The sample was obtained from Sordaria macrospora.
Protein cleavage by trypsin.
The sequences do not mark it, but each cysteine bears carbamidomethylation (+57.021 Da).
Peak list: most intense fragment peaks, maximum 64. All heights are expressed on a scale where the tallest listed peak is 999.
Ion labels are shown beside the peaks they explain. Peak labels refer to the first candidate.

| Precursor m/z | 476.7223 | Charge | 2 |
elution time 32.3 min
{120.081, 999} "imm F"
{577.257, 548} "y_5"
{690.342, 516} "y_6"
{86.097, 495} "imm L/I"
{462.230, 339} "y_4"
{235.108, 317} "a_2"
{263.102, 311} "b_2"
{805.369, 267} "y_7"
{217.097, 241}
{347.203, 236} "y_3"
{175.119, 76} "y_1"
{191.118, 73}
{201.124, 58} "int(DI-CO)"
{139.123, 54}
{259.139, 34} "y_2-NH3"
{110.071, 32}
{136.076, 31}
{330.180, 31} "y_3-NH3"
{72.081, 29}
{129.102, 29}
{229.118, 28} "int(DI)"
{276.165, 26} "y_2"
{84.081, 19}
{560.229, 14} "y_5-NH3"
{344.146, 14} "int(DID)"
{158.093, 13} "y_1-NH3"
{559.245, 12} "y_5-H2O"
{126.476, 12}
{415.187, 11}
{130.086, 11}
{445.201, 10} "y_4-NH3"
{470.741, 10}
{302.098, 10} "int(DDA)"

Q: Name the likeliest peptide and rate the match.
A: FDIDDATR
Estimated probability: 99%
Could also be: nothing close

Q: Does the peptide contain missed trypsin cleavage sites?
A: None.

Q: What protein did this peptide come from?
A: Methyltransferase (SMACR_07617, A0A8S8ZZH8), residues 64 to 71.

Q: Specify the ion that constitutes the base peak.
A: The ion imm F accounts for m/z 120.081: the immonium ion of phenylalanine.

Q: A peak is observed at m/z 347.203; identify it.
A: Peak m/z 347.203 -> y_3: the last 3 residues (ATR), charge 1+.